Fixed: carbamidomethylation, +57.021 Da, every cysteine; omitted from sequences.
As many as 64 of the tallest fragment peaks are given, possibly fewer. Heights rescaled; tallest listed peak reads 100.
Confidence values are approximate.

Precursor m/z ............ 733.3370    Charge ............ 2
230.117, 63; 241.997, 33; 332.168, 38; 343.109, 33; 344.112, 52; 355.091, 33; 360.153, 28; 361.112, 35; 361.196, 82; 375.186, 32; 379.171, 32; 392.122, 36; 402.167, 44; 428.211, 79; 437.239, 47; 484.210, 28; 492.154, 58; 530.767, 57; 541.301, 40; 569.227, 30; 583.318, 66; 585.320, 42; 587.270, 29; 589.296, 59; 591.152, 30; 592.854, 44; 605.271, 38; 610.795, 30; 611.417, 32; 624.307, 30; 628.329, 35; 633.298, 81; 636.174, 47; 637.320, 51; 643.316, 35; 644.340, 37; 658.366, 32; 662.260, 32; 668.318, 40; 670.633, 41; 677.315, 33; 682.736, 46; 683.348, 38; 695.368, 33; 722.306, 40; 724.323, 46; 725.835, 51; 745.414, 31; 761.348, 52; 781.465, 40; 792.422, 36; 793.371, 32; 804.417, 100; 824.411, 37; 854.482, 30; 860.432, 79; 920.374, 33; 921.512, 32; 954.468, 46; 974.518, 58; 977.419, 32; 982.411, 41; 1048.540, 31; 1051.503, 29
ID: EACMLGGMAALWR (prob. 0.40)
Precursor neutral mass: 1464.659 Da
Peak identities: b3-H2O at 343.109 | b3 at 361.112 | y2 at 361.196 | b4 at 492.154 | y11²⁺ at 633.298 | b6 at 662.260 | precursor-H2O²⁺ at 724.323 | y7 at 804.417 | y9 at 974.518

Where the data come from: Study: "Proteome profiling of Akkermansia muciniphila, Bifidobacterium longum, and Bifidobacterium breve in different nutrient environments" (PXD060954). Species sampled: Akkermansia muciniphila ATCC BAA-835. Conditions of this sample: strain: ATCC BAA-835; treatment: monoculture; medium: BHI base medium; material: cell pellet; time: 24 h. Proteins were proteolysed with trypsin. Data acquired on timsTOF Pro.